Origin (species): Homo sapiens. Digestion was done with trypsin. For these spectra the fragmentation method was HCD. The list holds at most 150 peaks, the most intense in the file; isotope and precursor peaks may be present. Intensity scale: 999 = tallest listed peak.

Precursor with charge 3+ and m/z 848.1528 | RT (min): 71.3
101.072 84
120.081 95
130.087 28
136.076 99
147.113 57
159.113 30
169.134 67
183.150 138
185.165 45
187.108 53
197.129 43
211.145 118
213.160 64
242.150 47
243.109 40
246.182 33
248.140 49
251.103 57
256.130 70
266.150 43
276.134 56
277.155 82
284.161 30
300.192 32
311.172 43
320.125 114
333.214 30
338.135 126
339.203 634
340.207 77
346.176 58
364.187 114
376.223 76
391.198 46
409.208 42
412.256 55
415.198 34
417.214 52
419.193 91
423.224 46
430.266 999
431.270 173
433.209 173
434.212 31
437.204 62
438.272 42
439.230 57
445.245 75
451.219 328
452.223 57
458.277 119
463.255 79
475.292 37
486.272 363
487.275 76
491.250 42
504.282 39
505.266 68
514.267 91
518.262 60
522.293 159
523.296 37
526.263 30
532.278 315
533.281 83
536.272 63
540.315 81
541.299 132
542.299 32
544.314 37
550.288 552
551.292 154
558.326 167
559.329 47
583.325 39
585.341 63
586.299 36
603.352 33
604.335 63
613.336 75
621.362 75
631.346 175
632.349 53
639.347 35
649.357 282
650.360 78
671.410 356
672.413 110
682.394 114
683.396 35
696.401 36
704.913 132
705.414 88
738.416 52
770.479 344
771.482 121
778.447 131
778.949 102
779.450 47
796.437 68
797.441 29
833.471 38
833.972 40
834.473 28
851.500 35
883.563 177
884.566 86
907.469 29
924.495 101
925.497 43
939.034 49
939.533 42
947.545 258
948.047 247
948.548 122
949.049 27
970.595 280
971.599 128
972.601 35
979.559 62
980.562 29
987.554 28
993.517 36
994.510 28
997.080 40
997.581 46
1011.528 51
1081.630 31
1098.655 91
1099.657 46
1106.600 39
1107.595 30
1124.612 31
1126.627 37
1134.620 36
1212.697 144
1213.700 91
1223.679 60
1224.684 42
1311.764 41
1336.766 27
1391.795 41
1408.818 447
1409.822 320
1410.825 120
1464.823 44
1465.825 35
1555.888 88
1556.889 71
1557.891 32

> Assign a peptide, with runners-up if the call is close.
VSSYLVPIQFPVNQSLVLQPSVK
Confidence: near certain

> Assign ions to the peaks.
| m/z | ion |
|---|---|
| 147.11 | y1+ |
| 246.18 | y2+ |
| 333.21 | y3+ |
| 430.27 | y4+ |
| 558.33 | y5+ |
| 671.41 | y6+ |
| 770.48 | y7+ |
| 883.56 | y8+ |
| 970.60 | y9+ |
| 1098.66 | y10+ |
| 1212.70 | y11+ |
| 1311.76 | y12+ |
| 1408.82 | y13+ |
| 704.91 | y13++ |
| 1555.89 | y14+ |
| 778.45 | y14++ |
| 947.55 | y17++ |
| 997.08 | y18++ |
| 187.11 | b2+ |
| 437.20 | b4+ |
| 550.29 | b5+ |
| 649.36 | b6+ |
| 987.55 | b9+ |
| 1134.62 | b10+ |
| 130.09 | y1-NH3+ |
| 412.26 | y4-H2O+ |
| 540.32 | y5-H2O+ |
| 541.30 | y5-NH3+ |
| 1081.63 | y10-NH3+ |
| 1391.80 | y13-NH3+ |
| 696.40 | y13-NH3++ |
| 833.47 | y15-H2O++ |
| 939.03 | y17-NH3++ |
| 256.13 | b3-H2O+ |
| 419.19 | b4-H2O+ |
| 532.28 | b5-H2O+ |
| 631.35 | b6-H2O+ |
| 159.11 | a2+ |
| 409.21 | a4+ |
| 522.29 | a5+ |
| 621.36 | a6+ |
| 169.13 | int. VP-CO |
| 183.15 | int. PI-CO |
| 185.17 | int. LV-CO |
| 197.13 | int. VP |
| 211.15 | int. PI |
| 213.16 | int. LV |
| 242.15 | int. IQ |
| 243.11 | int. NQ |
| 248.14 | int. QF-CO |
| 251.10 | int. SY |
| 266.15 | int. PSV-H2O |
| 276.13 | int. QF |
| 277.16 | int. YL |
| 284.16 | int. PSV |
| 300.19 | int. SLV |
| 311.17 | int. PVN |
| 320.13 | int. SSY-H2O |
| 338.14 | int. SSY |
| 339.20 | int. PIQ |
| 346.18 | int. SYL-H2O |
| 364.19 | int. SYL |
| 376.22 | int. YLV |
| 438.27 | int. VPIQ |
| 439.23 | int. PVNQ |
| 451.22 | int. SSYL |
| 463.26 | int. SYLV |
| 486.27 | int. PIQF |
| 526.26 | int. PVNQS |
| 583.33 | int. PIQFP |
| 639.35 | int. PVNQSL |
| 682.39 | int. PIQFPV |
| 101.07 | Q immonium |
| 120.08 | F immonium |
| 136.08 | Y immonium |
| 340.21 | int. PIQ 13C |
| 431.27 | y4+ 13C |
| 452.22 | int. SSYL 13C |
| 487.28 | int. PIQF 13C |
| 523.30 | a5+ 13C |
| 533.28 | b5-H2O+ 13C |
| 542.30 | y5-NH3+ 13C |
| 551.29 | b5+ 13C |
| 559.33 | y5+ 13C |
| 632.35 | b6-H2O+ 13C |
| 650.36 | b6+ 13C |
| 672.41 | y6+ 13C |
| 683.40 | int. PIQFPV 13C |
| 705.41 | y13++ 13C |
| 771.48 | y7+ 13C |
| 778.95 | y14++ 13C |
| 779.45 | y14++ 13C2 |
| 833.97 | y15-H2O++ 13C |
| 834.47 | y15-H2O++ 13C2 |
| 884.57 | y8+ 13C |
| 939.53 | y17-NH3++ 13C |
| 948.05 | y17++ 13C |
| 948.55 | y17++ 13C2 |
| 949.05 | y17++ 13C3 |
| 971.60 | y9+ 13C |
| 972.60 | y9+ 13C2 |
| 997.58 | y18++ 13C |
| 1099.66 | y10+ 13C |
| 1213.70 | y11+ 13C |
| 1409.82 | y13+ 13C |
| 1410.83 | y13+ 13C2 |
| 1556.89 | y14+ 13C |
| 1557.89 | y14+ 13C2 |

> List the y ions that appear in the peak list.
y1, y2, y3, y4, y5, y6, y7, y8, y9, y10, y11, y12, y13, y14, y17 and y18.

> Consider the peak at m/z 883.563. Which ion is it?
The annotation at m/z 883.563 is y8+, which stands for the last 8 residues (LVLQPSVK), charge 1+.